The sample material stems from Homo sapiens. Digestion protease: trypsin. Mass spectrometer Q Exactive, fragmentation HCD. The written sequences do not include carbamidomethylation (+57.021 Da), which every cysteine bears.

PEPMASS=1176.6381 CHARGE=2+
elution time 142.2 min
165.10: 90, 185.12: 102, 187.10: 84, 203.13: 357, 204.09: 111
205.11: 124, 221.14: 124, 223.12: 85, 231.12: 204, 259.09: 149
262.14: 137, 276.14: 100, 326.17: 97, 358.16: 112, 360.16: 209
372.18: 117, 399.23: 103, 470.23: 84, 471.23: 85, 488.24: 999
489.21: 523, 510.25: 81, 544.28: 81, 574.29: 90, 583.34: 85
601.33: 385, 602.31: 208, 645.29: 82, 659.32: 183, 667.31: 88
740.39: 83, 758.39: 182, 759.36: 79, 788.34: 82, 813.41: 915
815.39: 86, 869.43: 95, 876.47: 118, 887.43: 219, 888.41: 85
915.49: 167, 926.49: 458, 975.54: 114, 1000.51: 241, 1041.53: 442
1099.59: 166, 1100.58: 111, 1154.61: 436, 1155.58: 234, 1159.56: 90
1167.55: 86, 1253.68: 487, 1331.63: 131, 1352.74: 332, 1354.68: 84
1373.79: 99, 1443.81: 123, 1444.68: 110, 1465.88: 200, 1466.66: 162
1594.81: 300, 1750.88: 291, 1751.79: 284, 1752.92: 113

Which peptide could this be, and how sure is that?
MVEEIGVELVVLDLPDLPEDK
P(correct): 99%

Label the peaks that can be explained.
262.14: y2, 488.24: y4, 601.33: y5, 813.41: y7, 926.49: y8, 1041.53: y9, 1154.61: y10, 1253.68: y11, 231.12: b2, 360.16: b3, 659.32: b6, 758.39: b7, 887.43: b8, 1000.51: b9, 1099.59: b10, 470.23: y4-H2O, 869.43: b8-H2O, 259.09: int(EE), 358.16: int(VEE), 372.18: int(EEI), 399.23: int(EIGV)

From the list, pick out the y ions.
y2, y4, y5, y7, y8, y9, y10 and y11.

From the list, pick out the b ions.
b2, b3, b6, b7, b8, b9 and b10.

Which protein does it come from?
Hypoxia up-regulated protein 1 (HYOU1, Q9Y4L1), residues 695 to 715.

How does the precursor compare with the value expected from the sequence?
Calculation gives m/z 1176.6164, hence an error of +18.5 ppm.